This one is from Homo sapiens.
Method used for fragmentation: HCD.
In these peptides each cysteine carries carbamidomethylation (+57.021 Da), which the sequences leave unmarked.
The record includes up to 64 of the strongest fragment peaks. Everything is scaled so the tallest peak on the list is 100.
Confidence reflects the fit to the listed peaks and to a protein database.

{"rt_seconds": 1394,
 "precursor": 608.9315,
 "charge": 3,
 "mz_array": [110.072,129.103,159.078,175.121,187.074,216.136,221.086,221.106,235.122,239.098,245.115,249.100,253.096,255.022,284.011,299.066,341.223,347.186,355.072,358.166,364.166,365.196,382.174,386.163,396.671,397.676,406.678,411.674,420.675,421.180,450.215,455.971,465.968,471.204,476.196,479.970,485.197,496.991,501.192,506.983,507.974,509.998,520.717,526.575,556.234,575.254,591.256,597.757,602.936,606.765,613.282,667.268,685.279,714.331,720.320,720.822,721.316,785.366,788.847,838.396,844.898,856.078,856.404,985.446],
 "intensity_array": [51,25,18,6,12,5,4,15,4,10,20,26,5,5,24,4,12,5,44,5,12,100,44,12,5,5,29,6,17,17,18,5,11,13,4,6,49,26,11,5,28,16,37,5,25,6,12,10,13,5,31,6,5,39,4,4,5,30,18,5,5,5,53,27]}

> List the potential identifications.
(pyro)-QHHDTTHEAATYGSMR, 99%

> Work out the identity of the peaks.
y8 856.404, Imm-H 110.072, b8(2+) 485.197, y6 714.331, b9(2+) 520.717, y5 613.282, y7 785.366, y9 985.446, b2 249.100, b10(2+) 556.234, y4 450.215, y14(2+) 788.847, b7(2+) M+1 421.180, b7(2+) 420.675, a2 221.106, precursor-H2O(3+) 602.936, b3 386.163, b4 501.192, b11-H2O(2+) 597.757, y1 175.121, b7-H2O(2+) 411.674, int HD 253.096, a3 358.166, y8-H2O 838.396, b6-H2O 685.279, b11(2+) 606.765, y13(2+) M+1 720.822, y13(2+) 720.320, b8-H2O(2+) 476.196

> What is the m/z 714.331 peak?
The peak at m/z 714.331 is the ion y6, which here means the last 6 residues (TYGSMR), charge 1+.

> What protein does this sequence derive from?
BTB/POZ domain-containing protein KCTD3 (KCTD3, Q9Y597), residues 633 to 648.

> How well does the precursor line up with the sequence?
Calculated m/z: 608.9288; error: +4.4 ppm.